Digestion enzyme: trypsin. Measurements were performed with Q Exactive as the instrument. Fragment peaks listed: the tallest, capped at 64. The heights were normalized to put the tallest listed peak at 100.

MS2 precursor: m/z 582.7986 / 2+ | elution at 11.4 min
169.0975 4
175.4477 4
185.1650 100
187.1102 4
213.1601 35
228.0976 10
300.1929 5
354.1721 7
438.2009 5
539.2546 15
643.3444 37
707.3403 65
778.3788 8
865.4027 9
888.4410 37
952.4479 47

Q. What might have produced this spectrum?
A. LVSSAPATGM(ox)SK
Conf.: 99%
Could also be: n/a

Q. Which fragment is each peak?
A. 169.0975 (int AP) | 185.1650 (a2) | 213.1601 (b2) | 300.1929 (b3) | 354.1721 (y7++) | 438.2009 (y4) | 539.2546 (y5) | 643.3444 (y7-CH4SO) | 707.3403 (y7) | 778.3788 (y8) | 865.4027 (y9) | 888.4410 (y10-CH4SO) | 952.4479 (y10)